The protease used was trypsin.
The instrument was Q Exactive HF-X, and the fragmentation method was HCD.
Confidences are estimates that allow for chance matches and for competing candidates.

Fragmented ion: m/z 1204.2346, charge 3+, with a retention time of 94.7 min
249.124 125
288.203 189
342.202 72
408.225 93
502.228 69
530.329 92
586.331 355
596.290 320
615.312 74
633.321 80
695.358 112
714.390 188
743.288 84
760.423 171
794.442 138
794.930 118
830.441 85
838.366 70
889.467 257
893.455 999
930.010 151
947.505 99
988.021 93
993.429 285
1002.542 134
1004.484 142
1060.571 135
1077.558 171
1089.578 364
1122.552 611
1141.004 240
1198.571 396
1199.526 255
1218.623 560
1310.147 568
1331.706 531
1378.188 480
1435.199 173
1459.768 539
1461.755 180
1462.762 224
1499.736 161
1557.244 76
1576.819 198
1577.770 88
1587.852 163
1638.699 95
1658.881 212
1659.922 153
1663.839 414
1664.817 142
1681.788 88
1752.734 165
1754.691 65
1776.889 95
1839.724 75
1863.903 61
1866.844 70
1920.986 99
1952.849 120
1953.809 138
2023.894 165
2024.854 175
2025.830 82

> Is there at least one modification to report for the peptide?
None to report.

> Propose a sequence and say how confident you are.
TFSYDEIHGQDSGAEDSIAKQIESLETELELR
Chance of being right: 99%
Lower-ranked matches: nothing close

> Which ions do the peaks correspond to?
b2 at 249.124, y2 at 288.203, y4 at 530.329, b6 at 743.288, y6 at 760.423, y13++ at 794.442, b7-H2O at 838.366, y7 at 889.467, y16++ at 930.010, b8 at 993.429, y8 at 1002.542, y9 at 1089.578, p-NH3+++ at 1198.571, y10 at 1218.623, y11 at 1331.706, y25++ at 1378.188, y12 at 1459.768, y13 at 1587.852, y14 at 1658.881, y30++ at 1681.788, b17 at 1839.724, b18 at 1952.849
Another precursor seems to contribute: LLDFGSLSNLQVTQPTVGMNFK (2+), giving b3 at 342.202, y3 at 408.225, y5 at 596.290, b6 at 633.321, y6 at 695.358, y8 at 893.455, b10 at 1060.571, y14 at 1576.819, y15 at 1663.839, y18 at 1920.986